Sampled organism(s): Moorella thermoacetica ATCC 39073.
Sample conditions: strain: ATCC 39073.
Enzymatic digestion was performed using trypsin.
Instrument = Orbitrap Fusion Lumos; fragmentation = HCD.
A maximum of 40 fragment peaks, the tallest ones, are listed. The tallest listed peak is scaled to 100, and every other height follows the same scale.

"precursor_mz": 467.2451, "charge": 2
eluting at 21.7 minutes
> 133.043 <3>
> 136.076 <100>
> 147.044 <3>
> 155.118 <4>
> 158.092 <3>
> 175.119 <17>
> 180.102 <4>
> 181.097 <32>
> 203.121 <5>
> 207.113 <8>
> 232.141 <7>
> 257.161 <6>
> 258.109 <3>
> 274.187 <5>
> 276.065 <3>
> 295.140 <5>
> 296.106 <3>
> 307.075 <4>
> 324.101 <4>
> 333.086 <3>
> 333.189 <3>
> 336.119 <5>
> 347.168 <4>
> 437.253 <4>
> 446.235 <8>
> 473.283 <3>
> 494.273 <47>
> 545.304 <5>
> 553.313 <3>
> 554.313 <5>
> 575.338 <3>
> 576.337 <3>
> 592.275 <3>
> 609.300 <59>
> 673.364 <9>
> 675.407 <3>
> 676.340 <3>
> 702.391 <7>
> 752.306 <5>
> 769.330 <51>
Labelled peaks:
175.119 y1 +R
232.141 y2 +G
473.283 y5 +LAG
673.364 y7 +AE
158.092 y1-NH3
Peptide matches:
#1 LM[Oxidation]AELAGGR	fairly high
Molecular formula: C38H68N12O13S
Monoisotopic mass: 932.4750 Da
Cleavages seen: 4 of 8
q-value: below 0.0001
Precursor neutral mass: 932.476 Da
Order not shown by the fragments: L1-M2, A3-E4, L5-G7
Probably co-isolated: YC[Carbamidomethyl]DGYVR, charge 2, m/z 466.70; its peaks: y2 274.187, b2 324.101, y3 437.253, y4 494.273, y5 609.300, y6 769.330